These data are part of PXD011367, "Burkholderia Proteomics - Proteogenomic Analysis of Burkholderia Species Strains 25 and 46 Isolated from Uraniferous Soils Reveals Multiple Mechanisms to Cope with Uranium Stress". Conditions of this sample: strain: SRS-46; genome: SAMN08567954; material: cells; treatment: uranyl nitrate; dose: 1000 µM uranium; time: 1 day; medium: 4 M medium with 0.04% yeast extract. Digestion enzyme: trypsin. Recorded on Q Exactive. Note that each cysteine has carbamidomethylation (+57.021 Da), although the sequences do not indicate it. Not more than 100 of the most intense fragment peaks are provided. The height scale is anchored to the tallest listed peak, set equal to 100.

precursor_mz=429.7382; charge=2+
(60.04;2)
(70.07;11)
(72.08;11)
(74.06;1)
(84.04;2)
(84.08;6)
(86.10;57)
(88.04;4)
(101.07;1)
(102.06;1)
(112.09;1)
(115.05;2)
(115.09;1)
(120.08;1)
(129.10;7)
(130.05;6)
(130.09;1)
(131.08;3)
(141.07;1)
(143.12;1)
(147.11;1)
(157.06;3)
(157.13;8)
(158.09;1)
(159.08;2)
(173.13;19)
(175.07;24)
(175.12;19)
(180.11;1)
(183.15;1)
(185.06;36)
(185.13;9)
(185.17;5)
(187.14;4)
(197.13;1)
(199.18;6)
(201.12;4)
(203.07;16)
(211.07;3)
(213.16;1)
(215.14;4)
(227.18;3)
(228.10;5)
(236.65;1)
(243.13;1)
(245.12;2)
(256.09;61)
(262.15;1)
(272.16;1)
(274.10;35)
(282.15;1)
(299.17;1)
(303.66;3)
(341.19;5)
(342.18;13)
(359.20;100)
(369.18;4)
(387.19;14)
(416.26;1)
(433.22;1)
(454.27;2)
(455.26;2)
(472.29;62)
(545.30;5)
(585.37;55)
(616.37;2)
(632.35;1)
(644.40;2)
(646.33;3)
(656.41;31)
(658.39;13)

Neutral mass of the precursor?
Taking the proton mass 1.00728 off the m/z and then multiplying by 2 gives 857.462 Da.

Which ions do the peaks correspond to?
imm. S 60.04
imm. P 70.07
imm. L/I 86.10
a1 88.04
imm. R-NH3 112.09
SA-CO internal 131.08
SA-H2O internal 141.07
AL-CO internal 157.13
y1-NH3 158.09
SA internal 159.08
a2 175.07
y1 175.12
b2-H2O 185.06
AL internal 185.13
LI-CO internal 199.18
b2 203.07
LI internal 227.18
y4^2+ 236.65
y2-NH3 245.12
b3-H2O 256.09
y2 262.15
SAL internal 272.16
b3 274.10
y3-H2O 341.19
y3-NH3 342.18
y3 359.20
b4-H2O 369.18
b4 387.19
y4-H2O 454.27
y4-NH3 455.26
y4 472.29
y5 585.37
y6 656.41

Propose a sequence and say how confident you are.
1) DSALIPSR (confidence 99%)